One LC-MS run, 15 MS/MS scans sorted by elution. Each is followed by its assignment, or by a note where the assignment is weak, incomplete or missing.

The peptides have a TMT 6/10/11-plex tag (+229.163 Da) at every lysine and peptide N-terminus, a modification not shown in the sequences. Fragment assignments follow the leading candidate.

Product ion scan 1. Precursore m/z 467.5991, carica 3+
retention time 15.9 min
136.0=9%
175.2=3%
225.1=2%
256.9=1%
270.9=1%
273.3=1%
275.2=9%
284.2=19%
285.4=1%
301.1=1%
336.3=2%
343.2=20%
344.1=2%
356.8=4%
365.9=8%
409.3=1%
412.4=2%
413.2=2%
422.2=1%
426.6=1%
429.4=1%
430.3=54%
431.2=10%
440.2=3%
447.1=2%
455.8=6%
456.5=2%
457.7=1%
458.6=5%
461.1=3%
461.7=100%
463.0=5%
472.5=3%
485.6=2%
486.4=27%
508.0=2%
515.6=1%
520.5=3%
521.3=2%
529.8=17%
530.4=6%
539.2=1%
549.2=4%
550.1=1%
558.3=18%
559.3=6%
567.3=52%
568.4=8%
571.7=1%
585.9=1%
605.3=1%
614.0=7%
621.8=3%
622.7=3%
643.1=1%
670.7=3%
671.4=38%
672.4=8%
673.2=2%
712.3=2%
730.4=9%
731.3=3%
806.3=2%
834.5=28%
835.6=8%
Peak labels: {"y1 +R": 175.2, "y5": 567.3, "y5^2": 284.2, "y6 +Y": 730.4, "y6^2": 365.9, "b3 +LSQ": 558.3, "b4 +L": 671.4, "b5 +Y": 834.5, "b9^2": 614.0, "y5-H2O^2": 275.2, "y3 or b1": 343.2, "y4 or b2": 430.3, "y8^2 or b6^2": 486.4, "y9^2 or b7^2": 529.8, "precursor-H2O^3": 461.7, "immonium Y": 136.0, "b3 M+1": 559.3, "y5 M+1": 568.4, "b4 M+1": 672.4, "y6 M+1": 731.3, "b5 M+1": 835.6}
Top hit: LSQLYHSPAR, probability 99%
Mods: only the fixed ones
Monoisotopic mass: 1399.7775 Da
Share of listed intensity explained: 81%
Protein: ELAV-like protein 1 (ELAVL1, Q15717)
Protein positions: 196-205
Precursor neutral mass: 1399.775 Da
Specificity: one end was not made by the enzyme
Order not fixed by the main ion series: L1-Q3, H6-A9

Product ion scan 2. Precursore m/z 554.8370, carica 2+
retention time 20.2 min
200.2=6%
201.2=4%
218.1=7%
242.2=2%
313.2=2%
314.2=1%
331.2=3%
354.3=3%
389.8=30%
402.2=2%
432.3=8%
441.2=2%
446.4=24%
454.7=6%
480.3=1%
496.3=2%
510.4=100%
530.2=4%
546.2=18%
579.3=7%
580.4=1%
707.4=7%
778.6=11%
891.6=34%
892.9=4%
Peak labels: {"y2 +QA": 218.1, "y3 +L": 331.2, "y5 +QA": 530.2, "b2 +HL": 480.3, "b3 +V": 579.3, "b4 +Q": 707.4, "b4^2": 354.3, "b5 +A": 778.6, "b5^2": 389.8, "b6 +L": 891.6, "b6^2": 446.4, "b7^2 +Q": 510.4, "y2-H2O": 200.2, "b3 M+1": 580.4}
Top hit: HLVQALQA, probability 99%
Mods: only the fixed ones
Monoisotopic mass: 1107.6603 Da
Share of listed intensity explained: 82%
Protein: Golgin subfamily A member 3 (GOLGA3, Q08378)
Protein positions: 1172-1179
Precursor neutral mass: 1107.659 Da
Specificity: one end was not made by the enzyme
Order not fixed by the main ion series: H1-L2

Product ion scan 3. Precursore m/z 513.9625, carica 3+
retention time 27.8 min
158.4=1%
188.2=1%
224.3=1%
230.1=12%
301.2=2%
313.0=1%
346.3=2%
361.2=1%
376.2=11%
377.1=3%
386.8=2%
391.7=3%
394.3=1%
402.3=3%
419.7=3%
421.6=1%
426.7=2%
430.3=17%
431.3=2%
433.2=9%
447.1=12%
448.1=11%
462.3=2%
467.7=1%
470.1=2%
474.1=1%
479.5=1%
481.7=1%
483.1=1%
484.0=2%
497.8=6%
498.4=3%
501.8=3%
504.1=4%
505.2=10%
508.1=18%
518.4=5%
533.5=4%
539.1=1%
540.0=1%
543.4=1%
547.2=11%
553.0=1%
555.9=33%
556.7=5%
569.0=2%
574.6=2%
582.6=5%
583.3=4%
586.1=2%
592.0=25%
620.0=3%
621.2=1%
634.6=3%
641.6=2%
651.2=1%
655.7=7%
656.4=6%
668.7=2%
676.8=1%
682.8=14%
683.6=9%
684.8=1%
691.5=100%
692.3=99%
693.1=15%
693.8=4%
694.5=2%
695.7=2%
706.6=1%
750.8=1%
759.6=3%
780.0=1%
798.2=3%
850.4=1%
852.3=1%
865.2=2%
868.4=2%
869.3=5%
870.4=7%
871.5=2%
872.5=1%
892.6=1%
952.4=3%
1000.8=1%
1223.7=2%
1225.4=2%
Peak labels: {"y1 +K": 376.2, "y2 +A": 447.1, "y3 +A": 518.4, "y5^2 +IE[Cation:Na]": 391.7, "y7^2 +AL": 484.0, "y9^2 +SG": 555.9, "b2 +AE": 430.3, "a2": 402.3, "precursor-H2O^3": 508.1, "y1 M+1": 377.1, "b2 M+1": 431.3}
Top hit: AESGALIEAAK with a sodium ion in place of a proton (+21.982 Da); the site is not settled, probability 90%
Protein: CCR4-NOT transcription complex subunit 10 (CNOT10, Q9H9A5)
Protein positions: 205-215
Precursor neutral mass: 1538.866 Da

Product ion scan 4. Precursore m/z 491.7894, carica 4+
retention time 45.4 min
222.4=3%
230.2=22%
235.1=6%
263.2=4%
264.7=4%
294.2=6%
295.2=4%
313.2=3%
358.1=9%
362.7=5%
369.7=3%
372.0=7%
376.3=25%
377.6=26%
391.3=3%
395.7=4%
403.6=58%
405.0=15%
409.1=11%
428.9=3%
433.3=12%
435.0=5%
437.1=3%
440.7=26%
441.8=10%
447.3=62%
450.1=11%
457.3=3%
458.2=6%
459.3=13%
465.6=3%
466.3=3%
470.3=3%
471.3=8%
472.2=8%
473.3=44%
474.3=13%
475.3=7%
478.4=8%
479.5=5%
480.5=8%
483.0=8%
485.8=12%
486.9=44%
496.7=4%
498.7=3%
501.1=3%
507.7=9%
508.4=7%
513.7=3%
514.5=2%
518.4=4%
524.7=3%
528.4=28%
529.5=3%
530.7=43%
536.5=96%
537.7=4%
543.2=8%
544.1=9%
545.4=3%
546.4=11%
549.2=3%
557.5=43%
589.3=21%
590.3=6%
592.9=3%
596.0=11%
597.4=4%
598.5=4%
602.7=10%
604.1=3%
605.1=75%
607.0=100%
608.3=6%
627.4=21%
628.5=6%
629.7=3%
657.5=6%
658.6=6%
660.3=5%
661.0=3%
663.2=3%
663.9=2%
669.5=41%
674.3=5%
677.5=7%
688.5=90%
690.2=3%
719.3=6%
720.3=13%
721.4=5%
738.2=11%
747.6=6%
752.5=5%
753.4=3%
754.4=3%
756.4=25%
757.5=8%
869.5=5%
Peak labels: -
Top hit: not identified
Precursor neutral mass: 1963.128 Da

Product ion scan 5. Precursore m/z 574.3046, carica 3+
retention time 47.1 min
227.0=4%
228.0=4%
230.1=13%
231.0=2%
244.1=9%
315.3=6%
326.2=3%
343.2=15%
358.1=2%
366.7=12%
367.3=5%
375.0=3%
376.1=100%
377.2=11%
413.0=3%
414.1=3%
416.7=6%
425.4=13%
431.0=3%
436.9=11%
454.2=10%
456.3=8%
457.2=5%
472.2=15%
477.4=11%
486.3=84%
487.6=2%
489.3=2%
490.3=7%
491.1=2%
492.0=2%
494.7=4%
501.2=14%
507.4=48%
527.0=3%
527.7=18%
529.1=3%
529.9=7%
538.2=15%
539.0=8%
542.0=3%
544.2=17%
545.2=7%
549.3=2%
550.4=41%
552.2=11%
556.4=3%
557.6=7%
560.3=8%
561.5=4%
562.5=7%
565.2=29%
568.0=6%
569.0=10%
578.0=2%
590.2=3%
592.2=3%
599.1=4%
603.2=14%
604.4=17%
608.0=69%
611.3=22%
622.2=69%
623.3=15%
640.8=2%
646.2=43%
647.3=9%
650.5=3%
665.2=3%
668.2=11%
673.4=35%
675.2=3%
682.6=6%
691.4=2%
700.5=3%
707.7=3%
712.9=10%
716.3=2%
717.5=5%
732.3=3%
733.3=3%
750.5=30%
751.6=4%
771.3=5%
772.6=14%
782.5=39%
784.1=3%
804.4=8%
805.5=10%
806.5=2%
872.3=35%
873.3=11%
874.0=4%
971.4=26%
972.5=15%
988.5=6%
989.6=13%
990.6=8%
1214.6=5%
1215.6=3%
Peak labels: {"y1 +K": 376.1, "y2 +M": 507.4, "y3 +D": 622.2, "y4 +Q": 750.5, "y5^2 +V": 425.4, "y7^2 +PE": 538.2, "b1 +I": 343.2, "b4 +N[Deamidated]GM": 646.2, "b6 +PE": 872.3, "b6^2": 436.9, "b7 +V": 971.4, "b7^2": 486.3, "b8^2 +Q": 550.4, "b9 +D": 1214.6, "b9^2": 608.0, "b10^2 +M": 673.4, "y4-H2O": 732.3, "y1 M+1": 377.2, "y3 M+1": 623.3, "b4 M+1": 647.3, "y4 M+1": 751.6, "b6 M+1": 873.3, "b7 M+1": 972.5, "b9 M+1": 1215.6}
Top hit: IN[Deamidated]GMPEVQDMK, probability 85%
Mods: deamidation on N2
Monoisotopic mass: 1719.8941 Da
Share of listed intensity explained: 57%
Protein: Cytoskeleton-associated protein 2-like (CKAP2L, Q8IYA6)
Protein positions: 672-682
Precursor neutral mass: 1719.892 Da
Order not fixed by the main ion series: N2-M4, P5-E6

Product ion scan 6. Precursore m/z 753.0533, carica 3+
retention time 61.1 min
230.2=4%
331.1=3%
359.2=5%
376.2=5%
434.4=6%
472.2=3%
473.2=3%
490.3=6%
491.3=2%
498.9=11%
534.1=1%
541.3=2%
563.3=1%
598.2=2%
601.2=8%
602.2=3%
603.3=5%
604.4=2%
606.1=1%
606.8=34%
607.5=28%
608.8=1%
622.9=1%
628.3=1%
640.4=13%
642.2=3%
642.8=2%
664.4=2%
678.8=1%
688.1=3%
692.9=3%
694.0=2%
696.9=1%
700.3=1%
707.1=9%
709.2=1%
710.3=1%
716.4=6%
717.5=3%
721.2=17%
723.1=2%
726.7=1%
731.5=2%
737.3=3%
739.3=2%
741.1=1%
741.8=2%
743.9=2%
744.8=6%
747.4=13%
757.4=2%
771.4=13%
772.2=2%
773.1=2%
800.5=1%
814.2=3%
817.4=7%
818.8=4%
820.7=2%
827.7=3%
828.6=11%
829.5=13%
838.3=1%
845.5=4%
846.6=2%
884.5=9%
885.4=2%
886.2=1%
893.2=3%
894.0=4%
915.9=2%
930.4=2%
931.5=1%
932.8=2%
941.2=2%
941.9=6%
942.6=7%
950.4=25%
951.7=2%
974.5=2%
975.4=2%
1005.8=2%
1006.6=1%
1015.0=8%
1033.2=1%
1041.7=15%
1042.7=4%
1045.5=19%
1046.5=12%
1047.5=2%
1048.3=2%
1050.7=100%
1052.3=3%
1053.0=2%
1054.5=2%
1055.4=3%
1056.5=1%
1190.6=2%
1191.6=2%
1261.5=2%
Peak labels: {"y1 +K": 376.2, "y2 +N": 490.3, "y3 +I": 603.3, "y4 +L": 716.4, "y5 +E": 845.5, "y6 +E": 974.5, "y8^2 +SE[Cation:Na]": 606.8, "y9^2 +D": 664.4, "y10^2 +I": 721.2, "y14^2": 950.4, "b1 +E": 359.2, "b2 +I": 472.2, "b3 +E": 601.2, "b5 +SE": 817.4, "b6 +I": 930.4, "b7 +D": 1045.5, "b10^2 +SE[Cation:Na]E": 707.1, "b11^2 +E": 771.4, "b12-H2O^2": 818.8, "a1": 331.1, "b13^2 or y13-H2O^2": 884.5, "y2 M+1": 491.3, "b3 M+1": 602.2, "y3 M+1": 604.4, "y4 M+1": 717.5, "y5 M+1": 846.6, "b6 M+1": 931.5, "y6 M+1": 975.4, "b7 M+1": 1046.5}
Top hit: EIESEIDSEEELINK plus a sodium ion in place of a proton (+21.982 Da), site not determined, probability 90%
Protein: DNA replication licensing factor MCM6 (MCM6, Q14566)
Protein positions: 755-769
Precursor neutral mass: 2256.138 Da

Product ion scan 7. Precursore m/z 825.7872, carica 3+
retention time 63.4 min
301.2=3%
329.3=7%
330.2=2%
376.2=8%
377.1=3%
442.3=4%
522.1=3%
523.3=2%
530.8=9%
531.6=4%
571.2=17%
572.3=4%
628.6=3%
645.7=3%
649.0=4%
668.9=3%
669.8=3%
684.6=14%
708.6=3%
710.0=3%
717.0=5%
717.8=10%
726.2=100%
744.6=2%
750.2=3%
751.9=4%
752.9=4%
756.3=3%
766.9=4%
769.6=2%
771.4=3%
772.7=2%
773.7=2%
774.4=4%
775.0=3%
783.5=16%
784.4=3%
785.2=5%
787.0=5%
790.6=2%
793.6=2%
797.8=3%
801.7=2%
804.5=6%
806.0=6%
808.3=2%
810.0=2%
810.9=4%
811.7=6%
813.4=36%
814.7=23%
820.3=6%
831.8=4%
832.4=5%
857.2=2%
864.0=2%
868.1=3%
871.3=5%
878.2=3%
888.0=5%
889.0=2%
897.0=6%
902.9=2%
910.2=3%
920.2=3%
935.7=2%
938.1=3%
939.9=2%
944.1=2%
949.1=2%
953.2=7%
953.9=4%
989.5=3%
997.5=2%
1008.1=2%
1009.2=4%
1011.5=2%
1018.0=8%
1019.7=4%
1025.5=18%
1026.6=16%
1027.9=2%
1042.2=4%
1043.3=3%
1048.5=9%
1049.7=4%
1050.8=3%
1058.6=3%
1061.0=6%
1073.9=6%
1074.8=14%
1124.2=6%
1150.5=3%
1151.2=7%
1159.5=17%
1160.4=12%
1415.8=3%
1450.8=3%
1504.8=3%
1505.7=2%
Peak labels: {"y1 +K": 376.2, "y6": 989.5, "y7^2 +A": 530.8, "y9^2 +FE": 668.9, "y10 +N": 1450.8, "y10^2": 726.2, "y11^2 +N[Deamidated]": 783.5, "b1 +V": 329.3, "b2 +L": 442.3, "b3 +E": 571.2, "b4 +L": 684.6, "b5 +E": 813.4, "b7 +PN[Deamidated]": 1025.5, "b10 +NFE": 1415.8, "a1": 301.2, "y1 M+1": 377.1, "b3 M+1": 572.3}
Top hit: VLELEPN[Deamidated]NFEATNELRK, probability 98%
Mods: deamidation on N7
Monoisotopic mass: 2474.3422 Da
Share of listed intensity explained: 41%
Protein: RNA polymerase II-associated protein 3 (RPAP3, Q9H6T3)
Protein positions: 227-243
Precursor neutral mass: 2474.340 Da
Order not fixed by the main ion series: F9-E10, T12-R16

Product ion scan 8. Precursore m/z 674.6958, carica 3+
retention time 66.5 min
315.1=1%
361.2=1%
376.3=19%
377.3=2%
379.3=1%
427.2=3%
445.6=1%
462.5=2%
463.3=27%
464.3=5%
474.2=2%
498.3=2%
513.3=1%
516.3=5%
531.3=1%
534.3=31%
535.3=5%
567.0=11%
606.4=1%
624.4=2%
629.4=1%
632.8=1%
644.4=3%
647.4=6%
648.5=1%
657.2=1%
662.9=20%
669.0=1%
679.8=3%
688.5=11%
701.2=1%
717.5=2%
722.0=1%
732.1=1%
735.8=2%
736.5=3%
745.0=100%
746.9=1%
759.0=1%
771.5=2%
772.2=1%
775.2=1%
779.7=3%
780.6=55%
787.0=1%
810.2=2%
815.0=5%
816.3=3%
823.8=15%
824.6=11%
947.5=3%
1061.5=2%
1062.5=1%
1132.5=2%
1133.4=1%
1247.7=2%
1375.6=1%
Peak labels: {"y1 +K": 376.3, "y2 +S": 463.3, "y3 +A": 534.3, "y4 +L": 647.4, "b4": 644.4, "b7 +GDM": 947.5, "b8 +N": 1061.5, "b9 +A": 1132.5, "b9^2": 567.0, "b10^2 +D": 624.4, "b11 +Q": 1375.6, "b11^2": 688.5, "b12^2 +L": 745.0, "b13^2 +A": 780.6, "b14^2 +S": 823.8, "y3-H2O": 516.3, "b12-H2O^2": 735.8, "b13-H2O^2": 771.5, "b14-H2O^2": 815.0, "y1 M+1": 377.3, "y2 M+1": 464.3, "y3 M+1": 535.3, "y4 M+1": 648.5, "b8 M+1": 1062.5, "b9 M+1": 1133.4}
Top hit: MLGLGDMNADQLASK, probability 99%
Mods: only the fixed ones
Monoisotopic mass: 2021.0691 Da
Share of listed intensity explained: 80%
Protein: ATPase GET3 (GET3, O43681)
Protein positions: 207-221
Precursor neutral mass: 2021.066 Da
Specificity: one end was not made by the enzyme
Order not fixed by the main ion series: M1-L4, G5-M7

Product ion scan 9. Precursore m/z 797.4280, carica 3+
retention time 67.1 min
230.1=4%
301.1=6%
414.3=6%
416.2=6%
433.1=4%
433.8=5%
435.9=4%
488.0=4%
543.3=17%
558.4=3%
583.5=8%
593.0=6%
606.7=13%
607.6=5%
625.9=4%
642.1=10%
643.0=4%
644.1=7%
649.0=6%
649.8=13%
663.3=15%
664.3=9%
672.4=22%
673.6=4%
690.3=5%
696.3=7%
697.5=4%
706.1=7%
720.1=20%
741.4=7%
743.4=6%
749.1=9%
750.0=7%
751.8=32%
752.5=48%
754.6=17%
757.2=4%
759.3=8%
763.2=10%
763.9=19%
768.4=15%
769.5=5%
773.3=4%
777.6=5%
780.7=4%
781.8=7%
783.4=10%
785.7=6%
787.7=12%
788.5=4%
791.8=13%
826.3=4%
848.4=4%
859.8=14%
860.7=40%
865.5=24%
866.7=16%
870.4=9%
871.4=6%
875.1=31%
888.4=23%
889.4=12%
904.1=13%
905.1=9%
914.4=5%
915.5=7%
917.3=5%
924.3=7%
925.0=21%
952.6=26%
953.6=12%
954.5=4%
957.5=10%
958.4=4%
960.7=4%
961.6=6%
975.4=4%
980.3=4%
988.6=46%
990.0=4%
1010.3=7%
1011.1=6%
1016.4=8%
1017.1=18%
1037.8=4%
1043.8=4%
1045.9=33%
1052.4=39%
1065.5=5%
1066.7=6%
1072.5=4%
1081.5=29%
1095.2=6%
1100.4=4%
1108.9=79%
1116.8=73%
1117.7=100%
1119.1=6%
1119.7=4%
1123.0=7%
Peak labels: {"y5": 558.4, "y7 +PL": 768.4, "y8 +P": 865.5, "y9 +S": 952.6, "y19^2": 1045.9, "b1 +A": 301.1, "b2 +L": 414.3, "b3 +E": 543.3, "b4 +E": 672.4, "b9^2": 606.7, "b10^2 +L": 663.3, "b11^2 +I": 720.1, "b12^2 +S": 763.9, "b14^2 +PP": 860.7, "b18^2": 1052.4, "b19^2 +I": 1108.9, "b12-H2O^2": 754.6, "precursor-H2O^3": 791.8, "y7 M+1": 769.5, "y8 M+1": 866.7, "y9 M+1": 953.6}
Top hit: ALEESESSQLISPPLAQAIR + a sodium ion in place of a proton (+21.982 Da) (site open), probability 90%
Protein: Lamina-associated polypeptide 2, isoform alpha (TMPO, P42166)
Protein positions: 359-378
Precursor neutral mass: 2389.262 Da

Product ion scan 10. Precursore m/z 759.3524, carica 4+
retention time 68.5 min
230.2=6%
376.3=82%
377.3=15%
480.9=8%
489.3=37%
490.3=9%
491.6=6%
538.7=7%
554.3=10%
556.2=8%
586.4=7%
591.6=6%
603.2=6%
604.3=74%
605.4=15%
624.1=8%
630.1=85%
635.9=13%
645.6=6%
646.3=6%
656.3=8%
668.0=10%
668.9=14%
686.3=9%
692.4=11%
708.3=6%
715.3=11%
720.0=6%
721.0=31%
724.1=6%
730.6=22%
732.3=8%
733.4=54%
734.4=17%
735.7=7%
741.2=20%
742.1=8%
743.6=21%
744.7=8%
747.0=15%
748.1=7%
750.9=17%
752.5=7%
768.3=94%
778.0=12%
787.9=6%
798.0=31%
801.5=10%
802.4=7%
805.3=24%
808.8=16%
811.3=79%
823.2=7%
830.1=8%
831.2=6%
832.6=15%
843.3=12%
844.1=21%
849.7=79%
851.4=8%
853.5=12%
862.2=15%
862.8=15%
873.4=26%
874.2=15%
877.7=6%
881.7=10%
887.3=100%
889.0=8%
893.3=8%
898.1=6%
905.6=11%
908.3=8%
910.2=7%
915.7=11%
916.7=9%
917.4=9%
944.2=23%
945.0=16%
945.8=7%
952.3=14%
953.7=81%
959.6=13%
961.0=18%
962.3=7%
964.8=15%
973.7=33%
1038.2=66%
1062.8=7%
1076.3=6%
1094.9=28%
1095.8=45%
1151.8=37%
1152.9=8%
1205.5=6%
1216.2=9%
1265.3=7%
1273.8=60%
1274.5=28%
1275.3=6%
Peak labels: {"y1 +K": 376.3, "y2 +L": 489.3, "y3 +D": 604.3, "y4 +E": 733.4, "y6^2 +NL": 480.9, "y9^2 +SIE[Cation:Na]": 656.3, "y10^2 +E": 721.0, "y13^2 +EM[Oxidation]I": 915.7, "b4": 646.3, "b8": 1076.3, "b9 +E": 1205.5, "b11^2 +EM[Oxidation]": 741.2, "b12^2 +I": 798.0, "b13^2 +E": 862.2, "b15^2 +SI": 962.3, "b16^2 +E[Cation:Na]": 1038.2, "b17^2 +N": 1094.9, "b18^2 +L": 1151.8, "b19^2 +E": 1216.2, "b20^2 +D": 1273.8, "y3-H2O": 586.4, "b11-H2O^2": 732.3, "b13-H2O^2": 853.5, "b15-H2O^2": 953.7, "y1 M+1": 377.3, "y2 M+1": 490.3, "y3 M+1": 605.4, "y4 M+1": 734.4}
Top hit: ATEDGEEDEEM[Oxidation]IESIENLEDLK plus a sodium ion in place of a proton (+21.982 Da), site not determined, probability 90%
Protein: DNA replication licensing factor MCM2 (MCM2, P49736)
Protein positions: 157-178
Precursor neutral mass: 3033.380 Da

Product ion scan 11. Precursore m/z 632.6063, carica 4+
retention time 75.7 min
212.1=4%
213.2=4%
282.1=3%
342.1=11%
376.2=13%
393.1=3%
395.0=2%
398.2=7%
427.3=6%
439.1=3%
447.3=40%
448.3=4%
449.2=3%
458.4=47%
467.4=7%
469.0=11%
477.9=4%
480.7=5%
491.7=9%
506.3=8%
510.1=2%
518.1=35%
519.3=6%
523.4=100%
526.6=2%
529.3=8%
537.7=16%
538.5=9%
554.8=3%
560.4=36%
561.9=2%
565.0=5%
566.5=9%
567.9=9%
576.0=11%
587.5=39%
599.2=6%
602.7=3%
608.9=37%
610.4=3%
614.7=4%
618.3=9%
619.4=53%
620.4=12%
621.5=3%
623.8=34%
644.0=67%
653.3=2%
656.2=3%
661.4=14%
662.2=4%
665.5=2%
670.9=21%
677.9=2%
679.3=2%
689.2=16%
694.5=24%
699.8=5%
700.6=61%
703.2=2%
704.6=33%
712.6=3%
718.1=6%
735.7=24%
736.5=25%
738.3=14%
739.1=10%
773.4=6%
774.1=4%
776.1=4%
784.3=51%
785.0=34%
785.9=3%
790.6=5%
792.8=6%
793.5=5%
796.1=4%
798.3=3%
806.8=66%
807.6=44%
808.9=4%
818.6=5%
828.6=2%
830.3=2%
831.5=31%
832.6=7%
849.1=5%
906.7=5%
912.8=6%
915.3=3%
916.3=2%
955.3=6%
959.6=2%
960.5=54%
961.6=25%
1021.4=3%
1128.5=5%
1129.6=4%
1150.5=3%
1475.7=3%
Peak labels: -
Top hit: unassigned
Precursor neutral mass: 2526.396 Da

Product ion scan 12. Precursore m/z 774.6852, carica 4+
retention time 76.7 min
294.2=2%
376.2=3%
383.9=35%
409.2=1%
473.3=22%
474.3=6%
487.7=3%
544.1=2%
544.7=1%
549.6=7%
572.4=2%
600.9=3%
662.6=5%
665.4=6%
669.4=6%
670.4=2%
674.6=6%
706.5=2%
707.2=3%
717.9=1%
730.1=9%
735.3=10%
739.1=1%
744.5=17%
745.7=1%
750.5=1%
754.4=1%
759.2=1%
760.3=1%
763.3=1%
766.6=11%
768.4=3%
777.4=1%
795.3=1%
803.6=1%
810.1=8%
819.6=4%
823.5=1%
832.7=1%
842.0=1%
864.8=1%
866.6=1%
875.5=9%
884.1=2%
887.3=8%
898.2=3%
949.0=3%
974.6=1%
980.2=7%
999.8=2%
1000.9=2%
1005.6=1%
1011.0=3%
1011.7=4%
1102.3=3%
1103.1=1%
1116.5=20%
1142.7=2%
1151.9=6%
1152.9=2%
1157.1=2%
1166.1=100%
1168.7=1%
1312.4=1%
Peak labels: -
Top hit: no peptide assigned
Precursor neutral mass: 3094.712 Da

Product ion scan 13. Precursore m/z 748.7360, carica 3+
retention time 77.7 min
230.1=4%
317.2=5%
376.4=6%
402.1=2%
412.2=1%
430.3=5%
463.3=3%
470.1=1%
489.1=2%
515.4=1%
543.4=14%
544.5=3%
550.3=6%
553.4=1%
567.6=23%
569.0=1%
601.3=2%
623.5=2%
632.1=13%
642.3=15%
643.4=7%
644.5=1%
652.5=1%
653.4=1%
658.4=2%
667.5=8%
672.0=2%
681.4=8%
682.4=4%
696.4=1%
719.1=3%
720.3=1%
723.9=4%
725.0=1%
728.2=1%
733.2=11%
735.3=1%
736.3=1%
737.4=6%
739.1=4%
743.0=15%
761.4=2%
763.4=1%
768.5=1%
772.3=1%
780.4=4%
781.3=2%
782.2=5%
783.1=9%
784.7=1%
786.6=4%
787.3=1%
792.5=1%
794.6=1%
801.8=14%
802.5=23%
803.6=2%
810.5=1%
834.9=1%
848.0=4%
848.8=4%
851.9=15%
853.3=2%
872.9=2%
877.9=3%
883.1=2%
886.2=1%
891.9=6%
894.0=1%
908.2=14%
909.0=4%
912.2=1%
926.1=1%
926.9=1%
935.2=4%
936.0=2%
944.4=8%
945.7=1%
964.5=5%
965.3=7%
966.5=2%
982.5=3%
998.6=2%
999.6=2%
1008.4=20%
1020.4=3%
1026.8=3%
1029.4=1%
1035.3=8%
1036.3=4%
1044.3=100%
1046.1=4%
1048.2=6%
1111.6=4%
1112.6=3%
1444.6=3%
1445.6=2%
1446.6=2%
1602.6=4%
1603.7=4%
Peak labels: {"y1 +K": 376.4, "y2 +S": 463.3, "y3 +S": 550.3, "y4 +M": 681.4, "y5 +V": 780.4, "y8 +LSM": 1111.6, "y9^2 +E[Cation:Na]": 632.1, "y12 +PNE": 1602.6, "y12^2": 801.8, "y13^2 +V": 851.9, "y14^2 +L": 908.2, "b1 +S": 317.2, "b2 +I": 430.3, "b3 +L": 543.4, "b4 +V": 642.3, "b7 +PNE": 982.5, "b8^2 +E[Cation:Na]": 567.6, "b10^2 +LS": 667.5, "b11^2 +M": 733.2, "b13^2 +VM": 848.0, "b15^2 +SS": 935.2, "b11-H2O^2": 723.9, "precursor-H2O^3": 743.0, "b3 M+1": 544.5, "b4 M+1": 643.4, "y4 M+1": 682.4, "y5 M+1": 781.3, "y8 M+1": 1112.6, "y12 M+1": 1603.7}
Top hit: SILVPNEELSMVMSSK with a sodium ion in place of a proton (+21.982 Da); the site is not settled, probability 90%
Protein: Protein ELYS (AHCTF1, Q8WYP5)
Protein positions: 2030-2045
Precursor neutral mass: 2243.186 Da

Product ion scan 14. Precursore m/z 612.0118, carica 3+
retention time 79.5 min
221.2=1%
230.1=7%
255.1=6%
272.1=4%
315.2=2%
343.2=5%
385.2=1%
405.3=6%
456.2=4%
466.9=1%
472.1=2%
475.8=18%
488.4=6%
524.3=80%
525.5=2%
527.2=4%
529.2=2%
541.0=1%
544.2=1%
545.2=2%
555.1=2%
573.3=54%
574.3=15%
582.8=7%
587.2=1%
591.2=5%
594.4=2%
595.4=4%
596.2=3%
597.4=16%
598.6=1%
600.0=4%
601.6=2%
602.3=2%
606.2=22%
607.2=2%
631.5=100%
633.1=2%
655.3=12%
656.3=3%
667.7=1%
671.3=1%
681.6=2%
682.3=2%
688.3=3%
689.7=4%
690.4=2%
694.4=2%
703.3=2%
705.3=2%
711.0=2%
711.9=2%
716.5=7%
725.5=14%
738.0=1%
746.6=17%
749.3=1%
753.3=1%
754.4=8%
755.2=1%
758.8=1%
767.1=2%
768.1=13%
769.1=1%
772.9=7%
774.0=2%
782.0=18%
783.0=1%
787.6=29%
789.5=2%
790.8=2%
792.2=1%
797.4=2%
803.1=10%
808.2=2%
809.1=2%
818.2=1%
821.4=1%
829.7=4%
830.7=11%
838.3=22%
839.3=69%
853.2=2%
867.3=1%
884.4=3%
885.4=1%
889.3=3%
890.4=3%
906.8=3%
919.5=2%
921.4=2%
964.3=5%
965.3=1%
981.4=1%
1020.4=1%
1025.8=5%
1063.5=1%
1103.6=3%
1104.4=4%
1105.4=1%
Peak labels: -
Top hit: unidentified
Precursor neutral mass: 1833.014 Da

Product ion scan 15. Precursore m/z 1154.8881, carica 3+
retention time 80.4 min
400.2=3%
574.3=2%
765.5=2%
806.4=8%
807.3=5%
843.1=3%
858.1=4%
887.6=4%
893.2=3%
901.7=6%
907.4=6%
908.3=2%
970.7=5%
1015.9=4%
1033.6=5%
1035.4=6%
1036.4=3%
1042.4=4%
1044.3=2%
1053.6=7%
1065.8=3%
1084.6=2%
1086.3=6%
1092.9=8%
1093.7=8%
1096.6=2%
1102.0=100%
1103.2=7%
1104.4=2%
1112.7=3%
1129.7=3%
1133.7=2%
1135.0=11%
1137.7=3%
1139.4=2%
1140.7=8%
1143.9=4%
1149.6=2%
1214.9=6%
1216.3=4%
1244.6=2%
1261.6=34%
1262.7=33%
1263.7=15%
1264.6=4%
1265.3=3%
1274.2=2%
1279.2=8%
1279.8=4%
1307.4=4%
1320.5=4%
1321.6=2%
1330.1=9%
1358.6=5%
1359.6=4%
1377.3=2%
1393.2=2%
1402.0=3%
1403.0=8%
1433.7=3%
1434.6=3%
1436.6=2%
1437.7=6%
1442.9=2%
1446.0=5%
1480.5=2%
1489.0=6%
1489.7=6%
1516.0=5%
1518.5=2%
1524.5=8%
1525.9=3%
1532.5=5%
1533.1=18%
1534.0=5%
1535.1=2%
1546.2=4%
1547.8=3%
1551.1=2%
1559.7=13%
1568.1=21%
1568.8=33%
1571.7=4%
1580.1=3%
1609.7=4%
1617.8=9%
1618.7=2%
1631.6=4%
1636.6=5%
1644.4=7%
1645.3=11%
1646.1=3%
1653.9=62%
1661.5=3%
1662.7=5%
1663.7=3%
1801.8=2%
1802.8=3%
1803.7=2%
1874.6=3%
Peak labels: -
Top hit: not identified
Precursor neutral mass: 3461.642 Da

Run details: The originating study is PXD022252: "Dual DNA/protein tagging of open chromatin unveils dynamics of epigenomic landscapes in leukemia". Source organism: Homo sapiens. Biotin-labelled nuclear lysates enriched on streptavidin beads, on-bead LysC/trypsin digestion, TMT labelling, pooling, basic reversed-phase fractionation into 24 fractions; nanoLC on Accucore C18, Orbitrap Fusion with SPS-MS3 TMT quantification. Conditions of this sample: material: nuclear lysate; extract: streptavidin enrichment of biotin-tagged chromatin proteins. Proteolysis: trypsin. Acquisition details: instrument LTQ Orbitrap, fragmentation CID. Low-resolution MS/MS; allow 0.5 m/z on fragment masses.